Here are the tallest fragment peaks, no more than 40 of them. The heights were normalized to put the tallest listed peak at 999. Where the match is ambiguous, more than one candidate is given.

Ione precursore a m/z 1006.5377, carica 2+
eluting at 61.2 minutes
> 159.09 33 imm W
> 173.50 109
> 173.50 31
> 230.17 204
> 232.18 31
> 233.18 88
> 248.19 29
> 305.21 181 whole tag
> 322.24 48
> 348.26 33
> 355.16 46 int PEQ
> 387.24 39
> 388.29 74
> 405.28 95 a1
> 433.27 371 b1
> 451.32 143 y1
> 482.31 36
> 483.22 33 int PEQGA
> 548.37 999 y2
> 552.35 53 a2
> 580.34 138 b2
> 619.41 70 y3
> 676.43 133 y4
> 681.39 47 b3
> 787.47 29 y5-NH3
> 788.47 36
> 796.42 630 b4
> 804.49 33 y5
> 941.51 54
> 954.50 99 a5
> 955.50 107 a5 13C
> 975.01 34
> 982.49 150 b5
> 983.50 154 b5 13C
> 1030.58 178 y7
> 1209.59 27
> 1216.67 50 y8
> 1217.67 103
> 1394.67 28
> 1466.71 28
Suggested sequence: (tmtpro)-QFTDWPEQGAPK(tmtpro)
Est. probability: 99%
Chemical formula: C80[13C]14H140N18[15N]4O26; Monoisotopic mass: 2011.0660 Da; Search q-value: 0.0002; Measured neutral mass: 2011.061 Da; Residues whose order the peaks leave open: P6-E7

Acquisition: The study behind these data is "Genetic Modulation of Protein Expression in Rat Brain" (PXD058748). The sample analysed here came from Rattus norvegicus. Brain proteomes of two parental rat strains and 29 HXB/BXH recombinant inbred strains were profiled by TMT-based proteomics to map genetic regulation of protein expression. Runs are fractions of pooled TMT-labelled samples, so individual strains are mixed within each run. Recorded for this sample: material: whole brain. Enzyme: trypsin. The instrument in this experiment was Orbitrap Fusion; ions were fragmented by HCD.